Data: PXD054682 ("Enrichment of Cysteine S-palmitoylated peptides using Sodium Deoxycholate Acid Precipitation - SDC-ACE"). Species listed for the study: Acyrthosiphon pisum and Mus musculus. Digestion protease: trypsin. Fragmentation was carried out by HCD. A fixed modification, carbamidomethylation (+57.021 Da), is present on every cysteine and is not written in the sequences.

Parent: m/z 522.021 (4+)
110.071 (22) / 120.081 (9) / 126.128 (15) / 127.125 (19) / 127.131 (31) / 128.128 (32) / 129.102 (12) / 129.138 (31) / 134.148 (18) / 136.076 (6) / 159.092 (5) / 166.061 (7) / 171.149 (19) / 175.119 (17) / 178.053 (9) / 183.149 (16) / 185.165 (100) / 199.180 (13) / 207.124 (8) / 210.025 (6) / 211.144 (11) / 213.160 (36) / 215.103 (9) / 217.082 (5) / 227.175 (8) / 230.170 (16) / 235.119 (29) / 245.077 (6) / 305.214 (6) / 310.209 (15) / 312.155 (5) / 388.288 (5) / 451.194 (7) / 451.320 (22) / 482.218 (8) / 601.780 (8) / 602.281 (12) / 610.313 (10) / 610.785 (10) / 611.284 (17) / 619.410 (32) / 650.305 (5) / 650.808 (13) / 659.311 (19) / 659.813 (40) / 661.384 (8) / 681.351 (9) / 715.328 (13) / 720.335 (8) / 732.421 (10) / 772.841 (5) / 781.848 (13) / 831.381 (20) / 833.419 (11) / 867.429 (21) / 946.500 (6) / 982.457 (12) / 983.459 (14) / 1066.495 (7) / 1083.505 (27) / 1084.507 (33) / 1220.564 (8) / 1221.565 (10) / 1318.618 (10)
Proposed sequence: VLLVVDEPHTDWAKCFR
Confidence: 99%
Other candidates: -
Molecular formula: C95H145N25O26S
Monoisotopic mass: 2084.0513 Da
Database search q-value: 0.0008
From protein: Synapsin-2 (Syn2, Q64332)
Protein's organism: Mus musculus
Neutral mass: 2084.055 Da
Stretches of unproven order: V1-L2, L3-E7, C15-F16
Annotated peaks: a2 185.17, b2 213.16, y8 isotope 1084.51, y8 1083.51, imm(H) 110.07, y6 867.43, y10²⁺ 659.31, y1 175.12, y7 isotope 983.46, y7 982.46, y9 isotope 1221.57, y9²⁺ 610.79, y4 610.31, y5 681.35, imm(F) 120.08, y3 482.22, y9 1220.56, y9-H2O²⁺ 601.78, int. PHTD 451.19, imm(W) 159.09, y10-H2O²⁺ 650.31